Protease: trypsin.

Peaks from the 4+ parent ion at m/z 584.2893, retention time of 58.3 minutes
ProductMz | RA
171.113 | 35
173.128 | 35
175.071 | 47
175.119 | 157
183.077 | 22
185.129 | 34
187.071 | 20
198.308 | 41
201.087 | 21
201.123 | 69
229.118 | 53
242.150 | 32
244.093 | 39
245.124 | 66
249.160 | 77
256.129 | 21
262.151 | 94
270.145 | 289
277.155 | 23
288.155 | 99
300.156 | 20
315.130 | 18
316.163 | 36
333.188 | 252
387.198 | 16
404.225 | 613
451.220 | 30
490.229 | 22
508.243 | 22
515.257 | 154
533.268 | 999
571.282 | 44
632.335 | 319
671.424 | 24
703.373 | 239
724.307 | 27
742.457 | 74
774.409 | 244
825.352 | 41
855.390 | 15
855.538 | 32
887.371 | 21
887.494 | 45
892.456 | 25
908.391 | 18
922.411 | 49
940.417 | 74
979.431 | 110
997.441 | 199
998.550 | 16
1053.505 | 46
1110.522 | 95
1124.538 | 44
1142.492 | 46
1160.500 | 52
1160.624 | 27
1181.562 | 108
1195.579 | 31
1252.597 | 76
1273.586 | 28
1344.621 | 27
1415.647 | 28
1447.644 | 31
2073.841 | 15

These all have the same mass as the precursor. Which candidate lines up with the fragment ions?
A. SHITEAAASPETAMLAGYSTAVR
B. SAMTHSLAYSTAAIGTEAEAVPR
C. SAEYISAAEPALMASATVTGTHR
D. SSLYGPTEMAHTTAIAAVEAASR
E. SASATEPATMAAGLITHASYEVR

The answer is D. Count of matched b and y ions: 2 for A, 1 for B, 2 for C, 15 for D and 1 for E.

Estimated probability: 0.99
Peaks accounted for: 175.119 (y1), 262.151 (y2), 333.188 (y3), 404.225 (y4), 533.268 (y5), 632.335 (y6), 703.373 (y7), 774.409 (y8), 887.494 (y9), 1160.624 (y12), 175.071 (b2), 288.155 (b3), 451.220 (b4), 508.243 (b5), 1447.644 (b14), 245.124 (y2-NH3), 316.163 (y3-NH3), 387.198 (y4-NH3), 515.257 (y5-H2O), 270.145 (b3-H2O), 490.229 (b5-H2O), 171.113 (AV internal), 173.128 (SL-CO internal), 183.077 (EA-H2O internal), 185.129 (AI internal), 201.087 (EA internal), 201.123 (SL internal), 229.118 (VE internal), 242.150 (AAV internal), 249.160 (LY-CO internal), 256.129 (GPT internal), 277.155 (LY internal), 300.156 (AVE internal)